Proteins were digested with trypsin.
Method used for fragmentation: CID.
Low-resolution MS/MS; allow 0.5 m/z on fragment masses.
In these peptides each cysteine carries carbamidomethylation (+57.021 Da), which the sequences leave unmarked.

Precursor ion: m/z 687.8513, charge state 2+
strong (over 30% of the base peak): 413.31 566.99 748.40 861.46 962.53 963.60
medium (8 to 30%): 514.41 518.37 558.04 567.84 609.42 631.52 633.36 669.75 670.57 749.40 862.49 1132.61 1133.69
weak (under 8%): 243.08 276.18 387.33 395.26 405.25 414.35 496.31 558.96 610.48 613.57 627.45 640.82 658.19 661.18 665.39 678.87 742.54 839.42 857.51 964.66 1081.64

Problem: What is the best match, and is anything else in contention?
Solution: LEK[Acetyl]TIDDLEEK (highly likely, 90%)

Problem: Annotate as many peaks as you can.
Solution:
* 276.18 = y2+
* 405.25 = y3+
* 518.37 = y4+
* 633.36 = y5+
* 748.40 = y6+
* 861.46 = y7+
* 962.53 = y8+
* 1132.61 = y9+
* 566.99 = y9++
* 631.52 = y10++
* 243.08 = b2+
* 413.31 = b3+
* 514.41 = b4+
* 627.45 = b5+
* 742.54 = b6+
* 857.51 = b7+
* 387.33 = y3-H2O+
* 558.04 = y9-H2O++
* 395.26 = b3-H2O+
* 496.31 = b4-H2O+
* 609.42 = b5-H2O+
* 839.42 = b7-H2O+
* 1081.64 = b9-H2O+
* 678.87 = parent-H2O++
* 414.35 = b3+ isotope
* 749.40 = y6+ isotope
* 862.49 = y7+ isotope
* 963.60 = y8+ isotope
* 1133.69 = y9+ isotope